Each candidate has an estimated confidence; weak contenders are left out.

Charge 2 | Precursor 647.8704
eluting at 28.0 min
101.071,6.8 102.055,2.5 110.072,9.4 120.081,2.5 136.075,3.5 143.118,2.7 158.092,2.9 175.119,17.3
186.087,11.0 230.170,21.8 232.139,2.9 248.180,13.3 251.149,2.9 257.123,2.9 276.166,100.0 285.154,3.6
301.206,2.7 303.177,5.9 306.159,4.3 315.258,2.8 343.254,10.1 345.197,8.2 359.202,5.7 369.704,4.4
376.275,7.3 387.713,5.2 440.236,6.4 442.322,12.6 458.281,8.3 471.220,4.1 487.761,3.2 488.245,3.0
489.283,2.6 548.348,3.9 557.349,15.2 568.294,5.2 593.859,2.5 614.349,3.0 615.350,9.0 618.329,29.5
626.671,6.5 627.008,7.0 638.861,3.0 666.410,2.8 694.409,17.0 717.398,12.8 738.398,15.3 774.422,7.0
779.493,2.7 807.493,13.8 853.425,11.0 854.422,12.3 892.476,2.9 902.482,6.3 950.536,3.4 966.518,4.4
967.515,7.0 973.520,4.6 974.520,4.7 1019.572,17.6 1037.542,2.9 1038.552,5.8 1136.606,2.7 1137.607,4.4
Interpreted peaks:
175.119,y1 +R
276.166,y2 +T
488.245,y4 +PD
950.536,y8
345.197,b1 +[TMT6plex]-D
458.281,b2 +L
557.349,b3 +V
694.409,b4 +H
807.493,b5 +I
1019.572,b7 +PD
158.092,y1-NH3
471.220,y4-NH3
666.410,a4
779.493,a5
638.861,parent-H2O++
251.149,internal HI
110.072,immonium H
230.170,whole tag
Rank 1: [TMT6plex]-DLVHIPDTR (prob. 99%)
PTMs: a TMT 6/10/11-plex tag on the N-terminus
Monoisotopic mass: 1293.7244 Da
Explained intensity: 46%
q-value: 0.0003
From protein: Uncharacterized protein (E8L03_16345, A0ABX6NL89)
Position in protein: 95-103
Neutral mass: 1293.726 Da
Order not shown by the fragments: P6-D7

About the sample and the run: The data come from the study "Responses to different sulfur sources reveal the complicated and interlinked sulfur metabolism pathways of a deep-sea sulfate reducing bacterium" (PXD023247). Organism of origin: Oceanidesulfovibrio marinus. Cleaved with trypsin. Instrument: Q Exactive Plus; fragmentation: HCD.